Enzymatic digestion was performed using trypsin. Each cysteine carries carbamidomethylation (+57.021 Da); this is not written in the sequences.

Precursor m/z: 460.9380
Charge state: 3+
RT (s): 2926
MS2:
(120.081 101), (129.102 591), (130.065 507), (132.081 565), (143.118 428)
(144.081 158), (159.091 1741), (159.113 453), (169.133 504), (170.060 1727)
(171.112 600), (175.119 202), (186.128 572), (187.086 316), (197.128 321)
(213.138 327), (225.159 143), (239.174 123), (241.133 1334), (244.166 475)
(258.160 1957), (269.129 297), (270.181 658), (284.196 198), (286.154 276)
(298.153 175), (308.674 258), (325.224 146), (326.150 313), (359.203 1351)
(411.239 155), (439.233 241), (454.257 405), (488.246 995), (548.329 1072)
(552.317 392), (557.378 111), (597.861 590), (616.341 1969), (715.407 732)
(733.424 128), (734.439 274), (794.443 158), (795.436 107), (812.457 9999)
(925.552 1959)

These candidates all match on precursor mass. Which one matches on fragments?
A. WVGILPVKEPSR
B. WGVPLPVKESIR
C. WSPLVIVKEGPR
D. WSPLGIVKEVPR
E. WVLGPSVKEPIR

A: WVGILPVKEPSR.

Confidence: very high, 99%
Ion assignments:
int(GI-CO): 143.12
imm. W: 159.09
int(PV-CO): 169.13
int(GI): 171.11
y(1): 175.12
int(PV): 197.13
a(2): 258.16
int(VGI): 270.18
int(GIL): 284.20
b(2): 286.15
y(5)^2+: 308.67
int(PVK): 325.22
y(3): 359.20
y(4): 488.25
y(10)^2+: 548.33
y(11)^2+: 597.86
y(5): 616.34
y(6): 715.41
y(7)-H2O: 794.44
y(7)-NH3: 795.44
y(7): 812.46
y(8): 925.55